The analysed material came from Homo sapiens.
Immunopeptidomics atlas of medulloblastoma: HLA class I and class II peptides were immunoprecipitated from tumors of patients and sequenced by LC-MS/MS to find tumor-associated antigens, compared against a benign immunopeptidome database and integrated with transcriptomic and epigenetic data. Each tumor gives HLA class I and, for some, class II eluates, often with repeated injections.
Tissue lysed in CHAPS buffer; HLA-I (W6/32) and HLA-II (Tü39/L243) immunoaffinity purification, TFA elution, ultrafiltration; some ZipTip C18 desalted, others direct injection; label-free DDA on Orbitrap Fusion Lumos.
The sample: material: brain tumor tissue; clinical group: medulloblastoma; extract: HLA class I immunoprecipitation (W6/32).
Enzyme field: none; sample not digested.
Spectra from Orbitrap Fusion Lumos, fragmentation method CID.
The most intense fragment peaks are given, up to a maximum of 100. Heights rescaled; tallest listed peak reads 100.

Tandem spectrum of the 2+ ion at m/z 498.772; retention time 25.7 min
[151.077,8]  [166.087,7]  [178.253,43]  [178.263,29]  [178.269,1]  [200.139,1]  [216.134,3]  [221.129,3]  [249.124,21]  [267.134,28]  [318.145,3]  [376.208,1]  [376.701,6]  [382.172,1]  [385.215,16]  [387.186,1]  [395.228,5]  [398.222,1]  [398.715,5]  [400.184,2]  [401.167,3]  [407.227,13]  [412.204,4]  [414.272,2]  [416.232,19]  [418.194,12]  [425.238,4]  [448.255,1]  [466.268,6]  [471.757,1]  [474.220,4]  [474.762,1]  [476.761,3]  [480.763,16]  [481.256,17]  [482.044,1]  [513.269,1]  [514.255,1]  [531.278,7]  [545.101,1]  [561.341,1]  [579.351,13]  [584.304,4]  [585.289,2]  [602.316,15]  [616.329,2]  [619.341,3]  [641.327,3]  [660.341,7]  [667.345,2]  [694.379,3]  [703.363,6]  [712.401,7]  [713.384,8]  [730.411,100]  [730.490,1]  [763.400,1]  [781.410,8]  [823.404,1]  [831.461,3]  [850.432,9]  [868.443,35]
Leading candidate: KSSDIAKTF (confidence 99%)
Modifications: none
Intensity explained: 64%
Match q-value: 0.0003
Taxon: Homo sapiens
Neutral mass: 995.529 Da
Residues the ladder does not order: none
Fragment annotation:
y1: 166.087
internal-AK: 200.139
b2: 216.134
y2-H2O: 249.124
y2: 267.134
internal-SDIA: 387.186
y3: 395.228
b4-H2O: 400.184
b4-NH3: 401.167
b8-H2O^2: 407.227
internal-IAKT: 414.272
b8^2: 416.232
b4: 418.194
y4-H2O: 448.255
y4: 466.268
b5-H2O: 513.269
b5-NH3: 514.255
b5: 531.278
y5-H2O: 561.341
y5: 579.351
b6-H2O: 584.304
b6-NH3: 585.289
b6: 602.316
y6: 694.379
b7-H2O: 712.401
b7-NH3: 713.384
b7: 730.411
y7-H2O: 763.400
y7: 781.410
b8: 831.461
y8-H2O: 850.432
y8: 868.443